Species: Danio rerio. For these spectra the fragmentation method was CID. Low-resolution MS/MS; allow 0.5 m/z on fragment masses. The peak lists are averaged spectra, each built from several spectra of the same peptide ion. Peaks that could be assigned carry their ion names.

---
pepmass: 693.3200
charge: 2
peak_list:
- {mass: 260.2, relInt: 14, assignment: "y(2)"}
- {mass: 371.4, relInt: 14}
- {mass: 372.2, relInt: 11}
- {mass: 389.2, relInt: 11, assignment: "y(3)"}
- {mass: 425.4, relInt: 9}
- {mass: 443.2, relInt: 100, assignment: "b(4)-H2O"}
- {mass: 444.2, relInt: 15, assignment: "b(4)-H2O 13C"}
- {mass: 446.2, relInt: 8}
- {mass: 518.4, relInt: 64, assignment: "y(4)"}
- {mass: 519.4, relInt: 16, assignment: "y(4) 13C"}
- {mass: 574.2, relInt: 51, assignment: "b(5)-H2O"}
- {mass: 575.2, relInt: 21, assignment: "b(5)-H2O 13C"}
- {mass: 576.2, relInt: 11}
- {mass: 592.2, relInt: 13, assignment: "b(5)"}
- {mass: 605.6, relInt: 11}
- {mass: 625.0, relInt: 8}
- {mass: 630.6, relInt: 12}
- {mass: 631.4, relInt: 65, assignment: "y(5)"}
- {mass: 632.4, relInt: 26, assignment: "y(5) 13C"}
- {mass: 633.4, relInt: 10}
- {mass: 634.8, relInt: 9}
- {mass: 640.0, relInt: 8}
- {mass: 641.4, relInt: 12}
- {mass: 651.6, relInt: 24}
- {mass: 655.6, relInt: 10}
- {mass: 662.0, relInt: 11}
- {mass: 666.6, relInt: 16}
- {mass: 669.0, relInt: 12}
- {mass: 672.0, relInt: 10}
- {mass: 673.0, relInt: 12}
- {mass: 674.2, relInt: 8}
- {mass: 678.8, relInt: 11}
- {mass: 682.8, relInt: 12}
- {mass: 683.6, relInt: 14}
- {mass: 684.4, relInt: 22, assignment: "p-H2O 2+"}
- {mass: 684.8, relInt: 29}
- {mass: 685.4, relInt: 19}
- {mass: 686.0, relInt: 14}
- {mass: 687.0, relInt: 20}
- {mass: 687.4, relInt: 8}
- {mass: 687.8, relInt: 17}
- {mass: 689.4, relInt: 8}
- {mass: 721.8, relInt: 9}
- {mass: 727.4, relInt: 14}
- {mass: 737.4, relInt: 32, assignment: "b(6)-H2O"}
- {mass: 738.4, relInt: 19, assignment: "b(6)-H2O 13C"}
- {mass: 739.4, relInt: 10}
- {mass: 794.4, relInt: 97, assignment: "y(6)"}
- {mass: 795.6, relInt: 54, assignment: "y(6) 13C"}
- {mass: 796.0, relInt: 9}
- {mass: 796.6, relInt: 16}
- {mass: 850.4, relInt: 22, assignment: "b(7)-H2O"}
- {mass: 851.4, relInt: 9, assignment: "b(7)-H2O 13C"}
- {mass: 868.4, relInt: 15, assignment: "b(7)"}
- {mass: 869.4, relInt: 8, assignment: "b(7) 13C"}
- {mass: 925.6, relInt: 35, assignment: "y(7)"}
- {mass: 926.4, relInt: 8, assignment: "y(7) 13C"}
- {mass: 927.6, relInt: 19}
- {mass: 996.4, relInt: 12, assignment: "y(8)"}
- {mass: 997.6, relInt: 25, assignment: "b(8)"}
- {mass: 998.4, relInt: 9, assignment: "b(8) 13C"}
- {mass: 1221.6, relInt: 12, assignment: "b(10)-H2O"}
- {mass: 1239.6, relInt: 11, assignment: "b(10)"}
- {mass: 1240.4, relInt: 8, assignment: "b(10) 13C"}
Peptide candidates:
1. EMEAMYIEELK (very high)
Modifications: none; Intensity explained: 64%